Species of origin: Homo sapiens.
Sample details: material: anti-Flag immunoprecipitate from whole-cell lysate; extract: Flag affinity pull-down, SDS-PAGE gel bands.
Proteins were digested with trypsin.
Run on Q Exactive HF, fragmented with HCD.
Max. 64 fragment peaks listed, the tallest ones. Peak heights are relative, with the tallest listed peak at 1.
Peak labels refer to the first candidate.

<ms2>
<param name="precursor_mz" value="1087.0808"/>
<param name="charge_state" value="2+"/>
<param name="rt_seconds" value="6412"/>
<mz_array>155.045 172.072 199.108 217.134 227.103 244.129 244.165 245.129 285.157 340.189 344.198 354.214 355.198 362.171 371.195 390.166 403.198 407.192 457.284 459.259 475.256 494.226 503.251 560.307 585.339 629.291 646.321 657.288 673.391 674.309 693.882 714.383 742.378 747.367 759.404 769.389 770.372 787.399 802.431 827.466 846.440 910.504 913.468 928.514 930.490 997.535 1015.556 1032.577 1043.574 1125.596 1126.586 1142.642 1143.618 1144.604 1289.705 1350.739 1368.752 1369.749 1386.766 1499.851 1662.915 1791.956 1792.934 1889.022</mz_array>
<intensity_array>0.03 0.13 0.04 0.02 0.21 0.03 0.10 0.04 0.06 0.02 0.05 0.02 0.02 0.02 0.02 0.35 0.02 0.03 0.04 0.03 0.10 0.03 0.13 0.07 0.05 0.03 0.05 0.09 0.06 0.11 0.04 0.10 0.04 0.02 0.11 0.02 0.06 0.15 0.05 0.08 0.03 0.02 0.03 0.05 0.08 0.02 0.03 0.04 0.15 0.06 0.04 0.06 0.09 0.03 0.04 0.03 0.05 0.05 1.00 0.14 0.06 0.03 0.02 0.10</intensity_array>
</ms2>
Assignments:
- y2, 244.165
- y4, 459.259
- y5, 560.307
- y6, 673.391
- y7, 802.431
- y8, 930.490
- y9, 1043.574
- y10, 1142.642
- y11, 1289.705
- y12, 1386.766
- y12++, 693.882
- y13, 1499.851
- y14, 1662.915
- y15, 1791.956
- y16, 1889.022
- b2, 172.072
- b3, 285.157
- b6, 674.309
- b7, 787.399
- y3-H2O, 354.214
- y3-NH3, 355.198
- y8-NH3, 913.468
- y12-H2O, 1368.752
- y12-NH3, 1369.749
- b2-NH3, 155.045
- b5-NH3, 494.226
- b6-NH3, 657.288
- b7-H2O, 769.389
- b7-NH3, 770.372
- a6, 646.321
- a7, 759.404
- int. PE-CO, 199.108
- int. PF-CO, 217.134
- int. PE, 227.103
- int. PF, 245.129
- int. LPE, 340.189
- int. PFV, 344.198
- int. LQE, 371.195
- int. PEY, 390.166
- int. LPFV, 457.284
- int. LPEY, 503.251
- int. PFVLQ, 585.339
- int. PFVLQE, 714.383
- int. PEYLPF, 747.367
Proposed peptide: GNLPEYLPFVLQEITSQPK (0.99)
Modifications: none; Elemental formula: C101H157N23O30; Theoretical neutral mass: 2172.1467 Da; Bond coverage: 15 of 18; Measured neutral mass: 2172.147 Da; Peptide ends: one end was not made by the enzyme